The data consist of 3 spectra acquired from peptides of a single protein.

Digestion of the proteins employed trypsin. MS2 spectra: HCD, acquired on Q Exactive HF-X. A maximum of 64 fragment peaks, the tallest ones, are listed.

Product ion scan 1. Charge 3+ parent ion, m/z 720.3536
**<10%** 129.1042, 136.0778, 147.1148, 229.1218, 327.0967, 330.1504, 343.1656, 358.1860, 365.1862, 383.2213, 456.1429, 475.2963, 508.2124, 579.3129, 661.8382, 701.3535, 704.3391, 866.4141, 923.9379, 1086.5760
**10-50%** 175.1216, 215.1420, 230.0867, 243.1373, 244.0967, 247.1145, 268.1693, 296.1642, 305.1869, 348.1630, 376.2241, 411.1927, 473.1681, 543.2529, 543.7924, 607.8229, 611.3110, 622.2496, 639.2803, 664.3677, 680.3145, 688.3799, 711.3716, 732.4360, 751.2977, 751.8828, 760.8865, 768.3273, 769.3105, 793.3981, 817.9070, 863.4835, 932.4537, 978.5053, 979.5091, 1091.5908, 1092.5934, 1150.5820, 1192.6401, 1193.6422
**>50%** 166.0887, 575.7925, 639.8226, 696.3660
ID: [-17.0265]-QAIDNNEIGAPLM[+15.9949]LHC[+57.0215]AHR
Confidence: 99%
Peaks accounted for:
175.1216	y1
383.2213	y3
543.2529	y4
680.3145	y5
793.3981	y6
1150.5820	y9
575.7925	y9²⁺
611.3110	y10²⁺
639.8226	y11²⁺
696.3660	y12²⁺
760.8865	y13²⁺
817.9070	y14²⁺
932.4537	y16²⁺
296.1642	b3
411.1927	b4
639.2803	b6
768.3273	b7
1086.5760	y9-CH4SO
543.7924	y9-CH4SO²⁺
579.3129	y10-CH4SO²⁺
607.8229	y11-CH4SO²⁺
664.3677	y12-CH4SO²⁺
751.8828	y13-H2O²⁺
866.4141	y15-NH3²⁺
923.9379	y16-NH3²⁺
508.2124	b5-NH3
622.2496	b6-NH3
751.2977	b7-NH3
268.1693	a3
215.1420	int(EI-CO)
229.1218	int(ID)
243.1373	int(EI)
244.0967	int(NE)
343.1656	int(IDN)
358.1860	int(PLM[+15.9949])
473.1681	int(DNNE)
Likely co-fragmented peptide: VM[+15.9949]TLDMGTVVAGTK/2 at m/z 719.88, with y1 147.1148, b2 247.1145, y3 305.1869, b3 348.1630, y4 376.2241, y5 475.2963, y8 732.4360, y9 863.4835, y10 978.5053, y11 1091.5908, y12 1192.6401

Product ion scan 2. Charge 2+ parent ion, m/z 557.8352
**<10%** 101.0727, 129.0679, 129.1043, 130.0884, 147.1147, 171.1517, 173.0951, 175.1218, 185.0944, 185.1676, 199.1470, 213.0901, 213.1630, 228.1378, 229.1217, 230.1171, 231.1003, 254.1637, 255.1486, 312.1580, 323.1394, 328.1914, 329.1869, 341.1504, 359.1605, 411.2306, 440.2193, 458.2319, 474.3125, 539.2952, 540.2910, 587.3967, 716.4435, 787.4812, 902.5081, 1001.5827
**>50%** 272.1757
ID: IVDAEIAAGKK
Confidence: 99%
Peaks accounted for:
147.1147	y1
474.3125	y5
587.3967	y6
716.4435	y7
787.4812	y8
902.5081	y9
1001.5827	y10
213.1630	b2
328.1914	b3
129.1043	y1-H2O
130.0884	y1-NH3
185.1676	a2

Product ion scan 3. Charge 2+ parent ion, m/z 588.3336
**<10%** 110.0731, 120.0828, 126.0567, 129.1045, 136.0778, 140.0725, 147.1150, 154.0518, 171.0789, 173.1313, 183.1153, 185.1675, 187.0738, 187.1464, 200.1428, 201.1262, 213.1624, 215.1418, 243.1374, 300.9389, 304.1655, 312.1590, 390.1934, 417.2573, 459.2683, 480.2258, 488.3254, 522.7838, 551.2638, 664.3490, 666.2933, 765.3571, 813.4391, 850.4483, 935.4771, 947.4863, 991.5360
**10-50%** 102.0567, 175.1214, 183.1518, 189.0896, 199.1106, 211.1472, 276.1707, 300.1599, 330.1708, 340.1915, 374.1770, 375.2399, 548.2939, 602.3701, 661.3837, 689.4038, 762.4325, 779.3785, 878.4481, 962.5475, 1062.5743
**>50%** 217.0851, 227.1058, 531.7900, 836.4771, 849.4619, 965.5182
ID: LPEFSNIVTR
Confidence: 99%
Peaks accounted for:
175.1214	y1
276.1707	y2
375.2399	y3
488.3254	y4
602.3701	y5
689.4038	y6
836.4771	y7
965.5182	y8
1062.5743	y9
531.7900	y9²⁺
211.1472	b2
340.1915	b3
522.7838	y9-H2O²⁺
183.1518	a2
173.1313	int(VT-CO)
183.1153	int(VT-H2O)
185.1675	int(IV-CO)
199.1106	int(PE-CO)
201.1262	int(VT)
213.1624	int(IV)
227.1058	int(PE)
374.1770	int(PEF)
102.0567	Imm-E
120.0828	Imm-F

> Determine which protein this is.
Inositol 2-dehydrogenase/D-chiro-inositol 3-dehydrogenase (iolG, A0A2X0QQ73, Brochothrix thermosphacta).

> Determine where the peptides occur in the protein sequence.
IVDAEIAAGKK (109-119), QAIDNNEIGAPLMLHCAHR (138-156), LPEFSNIVTR (250-259).

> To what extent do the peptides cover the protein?
In residues: 40 of 337, or 12%.